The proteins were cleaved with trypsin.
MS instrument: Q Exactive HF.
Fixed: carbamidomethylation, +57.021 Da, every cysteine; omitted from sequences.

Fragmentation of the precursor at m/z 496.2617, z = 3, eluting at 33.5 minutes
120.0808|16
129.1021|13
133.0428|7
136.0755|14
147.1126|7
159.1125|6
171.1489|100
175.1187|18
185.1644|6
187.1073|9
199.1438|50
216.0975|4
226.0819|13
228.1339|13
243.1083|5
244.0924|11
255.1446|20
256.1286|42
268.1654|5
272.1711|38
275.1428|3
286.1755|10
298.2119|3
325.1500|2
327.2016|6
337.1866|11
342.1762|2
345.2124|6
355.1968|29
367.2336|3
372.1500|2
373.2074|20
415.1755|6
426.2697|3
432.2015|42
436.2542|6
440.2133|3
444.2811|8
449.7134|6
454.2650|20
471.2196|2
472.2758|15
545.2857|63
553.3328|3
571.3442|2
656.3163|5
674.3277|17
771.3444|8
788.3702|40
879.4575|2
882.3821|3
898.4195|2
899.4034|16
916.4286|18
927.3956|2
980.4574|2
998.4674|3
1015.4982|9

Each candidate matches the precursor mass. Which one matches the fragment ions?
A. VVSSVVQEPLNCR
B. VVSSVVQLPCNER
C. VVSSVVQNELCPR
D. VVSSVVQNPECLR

C, namely VVSSVVQNELCPR. Matched b and y ions: 9 for A, 9 for B, 13 for C and 10 for D.

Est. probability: 99%
What each peak is:
171.1489  a2
545.2857  y4
199.1438  b2
432.2015  y3
788.3702  y6
272.1711  y2
355.1968  b4-H2O
373.2074  b4
454.2650  b5-H2O
255.1446  y2-NH3
175.1187  y1
916.4286  y7
674.3277  y5
899.4034  y7-NH3
472.2758  b5
228.1339  int. VQ
226.0819  int. NE-H2O
244.0924  int. NE
286.1755  b3
1015.4982  y8
187.1073  int. VS
444.2811  a5
771.3444  y6-NH3
133.0428  imm C(cam)
327.2016  int. VVQ
345.2124  a4
449.7134  y7-H2O 2+
159.1125  int. VS-CO
415.1755  y3-NH3
268.1654  b3-H2O
656.3163  y5-H2O
243.1083  int. QN
216.0975  int. NE-CO
998.4674  y8-NH3
553.3328  b6-H2O
372.1500  int. QNE
342.1762  int. VQN
571.3442  b6
898.4195  y7-H2O
471.2196  int. VQNE